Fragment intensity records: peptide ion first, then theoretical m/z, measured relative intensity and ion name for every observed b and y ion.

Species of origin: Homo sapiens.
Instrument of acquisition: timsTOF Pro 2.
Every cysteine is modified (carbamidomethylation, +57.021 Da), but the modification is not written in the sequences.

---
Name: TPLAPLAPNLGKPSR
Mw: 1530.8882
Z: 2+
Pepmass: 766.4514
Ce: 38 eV
peak_mz: [312.192,359.204,383.229,480.282,487.299,544.320,593.366,664.403,868.500,939.537,1052.621,1149.674,1173.699,1220.711,1333.795]
i: [35,30,100,20,33,28,33,33,72,69,15,81,20,13,30]
assignment: ["b3","y3","b4","b5","y4","y5","b6","b7","y8","y9","y10","y11","b12","y12","y13"]

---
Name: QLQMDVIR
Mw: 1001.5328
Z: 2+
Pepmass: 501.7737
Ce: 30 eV
peak_mz: [242.150,288.203,370.208,387.271,501.249,502.298,616.276,633.339,761.397,874.482]
i: [8,10,6,19,12,45,9,70,100,23]
assignment: ["b2","y2","b3","y3","b4","y4","b5","y5","y6","y7"]

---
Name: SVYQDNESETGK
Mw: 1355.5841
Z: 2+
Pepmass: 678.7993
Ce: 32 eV
peak_mz: [305.182,350.171,434.225,478.230,521.257,593.257,650.299,707.299,764.342,836.342,879.369,1007.428,1052.417,1170.491,1210.486]
i: [60,53,63,42,41,40,56,28,64,10,78,100,53,66,54]
assignment: ["y3","b3","y4","b4","y5","b5","y6","b6","y7","b7","y8","y9","b9","y10","b11"]

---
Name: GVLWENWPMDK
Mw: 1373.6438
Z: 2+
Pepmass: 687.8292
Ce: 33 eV
peak_mz: [262.140,270.181,393.180,490.233,585.303,676.312,699.346,790.355,885.425,919.398,1105.477,1218.561,1228.546]
i: [43,29,54,100,41,27,24,26,25,29,28,23,12]
assignment: ["y2","b3","y3","y4","b5","y5","b6","y6","b7","y7","y8","y9","b10"]

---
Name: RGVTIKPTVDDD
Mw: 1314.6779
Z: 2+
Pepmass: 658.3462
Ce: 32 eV
peak_mz: [364.099,463.167,527.330,655.425,661.268,752.478,789.362,853.525,952.594,1067.621,1159.584]
i: [28,24,68,100,38,31,30,27,15,16,20]
assignment: ["y3","y4","b5","b6","y6","b7","y7","b8","b9","b10","y11"]

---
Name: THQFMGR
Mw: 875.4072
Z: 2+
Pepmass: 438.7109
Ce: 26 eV
peak_mz: [239.114,363.181,367.172,510.249,514.241,638.308,645.281,702.303,775.367]
i: [27,17,16,42,16,100,7,5,11]
assignment: ["b2","y3","b3","y4","b4","y5","b5","b6","y6"]

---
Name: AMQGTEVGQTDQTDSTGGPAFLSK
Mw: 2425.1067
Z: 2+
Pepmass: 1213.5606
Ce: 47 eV
peak_mz: [347.229,494.297,618.255,662.387,717.324,719.409,774.345,776.430,877.478,964.510,1003.451,1079.537,1118.478,1180.584,1246.537]
i: [64,100,32,59,22,43,47,20,24,28,21,36,31,11,28]
assignment: ["y3","y4","b6","y6","b7","y7","b8","y8","y9","y10","b10","y11","b11","y12","b12"]

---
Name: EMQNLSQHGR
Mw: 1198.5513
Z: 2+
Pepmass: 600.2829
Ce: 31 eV
peak_mz: [232.140,261.090,369.199,389.149,497.258,503.192,584.290,616.276,697.374,703.308,811.417,831.367,939.476,968.425,1025.447,1070.516]
i: [14,13,35,28,21,15,100,22,56,6,70,12,15,11,13,12]
assignment: ["y2","b2","y3","b3","y4","b4","y5","b5","y6","b6","y7","b7","y8","b8","b9","y9"]

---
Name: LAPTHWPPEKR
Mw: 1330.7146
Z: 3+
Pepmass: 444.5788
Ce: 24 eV
peak_mz: [303.214,475.254,525.778,529.309,574.304,609.823,626.362,812.441]
i: [64,65,100,56,95,70,76,41]
assignment: ["y2","y7 2+","y8 2+","y4","y9 2+","y10 2+","y5","y6"]

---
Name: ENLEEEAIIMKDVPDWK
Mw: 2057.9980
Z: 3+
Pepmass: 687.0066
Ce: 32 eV
peak_mz: [244.093,448.219,545.272,622.839,658.358,722.879,744.305,757.874,759.367,787.400,815.342,851.921,887.462,908.464,965.485,1018.503,1131.587,1315.708,1415.672]
i: [57,100,24,96,83,49,14,59,13,54,12,81,52,72,54,29,48,13,65]
assignment: ["b2","y3","y4","y10 2+","y11 2+","y12 2+","b6","b13 2+","y6","y13 2+","b7","y14 2+","y7","y15 2+","y16 2+","y8","y9","y11","b12"]

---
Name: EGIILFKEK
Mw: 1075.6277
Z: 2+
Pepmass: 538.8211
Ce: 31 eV
peak_mz: [276.155,300.155,404.250,413.239,526.324,551.319,664.403,777.487,890.571,930.529,947.592]
i: [10,16,40,11,16,45,100,58,10,5,10]
assignment: ["y2","b3","y3","b4","b5","y4","y5","y6","y7","b8","y8"]